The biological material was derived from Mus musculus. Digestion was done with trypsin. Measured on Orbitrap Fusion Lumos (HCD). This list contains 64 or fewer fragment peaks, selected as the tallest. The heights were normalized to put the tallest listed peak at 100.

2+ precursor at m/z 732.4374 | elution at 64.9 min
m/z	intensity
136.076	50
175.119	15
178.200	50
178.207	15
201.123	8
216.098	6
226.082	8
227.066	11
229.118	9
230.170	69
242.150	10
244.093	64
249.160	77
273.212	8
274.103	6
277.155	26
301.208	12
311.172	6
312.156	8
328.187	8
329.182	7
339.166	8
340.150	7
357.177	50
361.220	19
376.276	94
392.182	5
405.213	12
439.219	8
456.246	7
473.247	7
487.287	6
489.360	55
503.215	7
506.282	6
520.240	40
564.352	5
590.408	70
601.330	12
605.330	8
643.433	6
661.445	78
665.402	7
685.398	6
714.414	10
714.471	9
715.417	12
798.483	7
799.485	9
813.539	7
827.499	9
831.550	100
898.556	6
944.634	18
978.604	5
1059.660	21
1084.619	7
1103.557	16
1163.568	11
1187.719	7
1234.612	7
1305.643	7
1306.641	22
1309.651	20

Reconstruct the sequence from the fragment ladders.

Precursor m/z 732.4374, charge 2+, neutral mass 1462.860 Da.

y series from the C-terminal end, starting value H2O + H+ (19.018):
y1 376.276: +357.258 = K(+229.16)
y2 489.360: +113.084 = L/I
y3 590.408: +101.048 = T
y4 661.445: +71.037 = A
y6 831.550: +170.105 = a gap that fits A + V, or G + L/I (order open)
y7 944.634: +113.084 = L/I
y8 1059.660: +115.026 = D
y9 1187.719: +128.059 = Q
From the final y ion to the whole peptide (MH+): 276.15 = a gap that fits L/I + Y (order open)

From the N-terminus, the b series, with one proton (1.007) as its origin:
b2 277.155: +276.148 = a gap that fits L/I + Y (order open)
b3 405.213: +128.058 = Q
b4 520.240: +115.027 = D

Putting the steps together: (276.148 Da)QDL(170.105 Da)ATLK(tmt). This is not a full sequence. L = Leu or Ile.

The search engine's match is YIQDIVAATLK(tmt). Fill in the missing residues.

276.148 = YI (calculated 276.147)
170.105 = VA (calculated 170.106)
Its calculated mass is 1462.860 Da, and the precursor gives 1462.860.

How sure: secure
Identified fragments:
136.08: Y immonium
201.12: DI-CO internal
216.10: QD-CO internal
229.12: DI internal
230.17: whole tag
242.15: IQ internal
244.09: QD internal
249.16: a2
277.16: b2
328.19: DIV internal
357.18: IQD internal
376.28: y1
405.21: b3
456.25: QDIV internal
489.36: y2
503.22: b4-NH3
520.24: b4
590.41: y3
643.43: y4-H2O
661.45: y4
714.47: y5-H2O
813.54: y6-H2O
831.55: y6
944.63: y7
1059.66: y8
1187.72: y9